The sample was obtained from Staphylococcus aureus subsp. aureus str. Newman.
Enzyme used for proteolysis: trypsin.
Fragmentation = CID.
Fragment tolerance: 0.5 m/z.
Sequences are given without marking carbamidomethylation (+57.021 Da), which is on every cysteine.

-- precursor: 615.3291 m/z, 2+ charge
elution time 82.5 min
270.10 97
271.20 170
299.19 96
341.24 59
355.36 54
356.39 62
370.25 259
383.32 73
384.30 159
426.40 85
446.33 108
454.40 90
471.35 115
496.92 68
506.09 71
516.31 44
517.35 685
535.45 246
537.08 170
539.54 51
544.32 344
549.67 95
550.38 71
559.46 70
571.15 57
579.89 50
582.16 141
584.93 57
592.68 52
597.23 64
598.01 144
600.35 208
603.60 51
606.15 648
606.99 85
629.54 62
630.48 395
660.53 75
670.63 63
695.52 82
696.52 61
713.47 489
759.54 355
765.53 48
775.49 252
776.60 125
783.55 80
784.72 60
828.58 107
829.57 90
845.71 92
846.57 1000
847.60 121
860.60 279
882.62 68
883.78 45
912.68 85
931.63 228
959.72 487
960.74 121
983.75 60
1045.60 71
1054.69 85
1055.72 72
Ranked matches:
* AAQLSEIFANR[+10.0083]: 99%
PTMs: a heavy SILAC label on R11; Theoretical neutral mass: 1228.6440 Da; Mass error: -0.2 ppm; Share of listed intensity explained: 65%; Protein match: 2,3-bisphosphoglycerate-independent phosphoglycerate mutase (gpmI, P64269); Protein positions: 261-271; Protein's organism: Staphylococcus aureus; Observed mass: 1228.644 Da; Residues the ladder does not order: none
Explained peaks:
271.20	b3
299.19	y2
356.39	a4
370.25	y3
384.30	b4
454.40	b5-NH3
471.35	b5
517.35	y4
544.32	y9²⁺
579.89	y10²⁺
600.35	b6
606.15	parent-H2O²⁺
630.48	y5
695.52	b7-H2O
713.47	b7
759.54	y6
846.57	y7
847.60	y7 M+1
860.60	b8
931.63	b9
959.72	y8
960.74	y8 M+1
1045.60	b10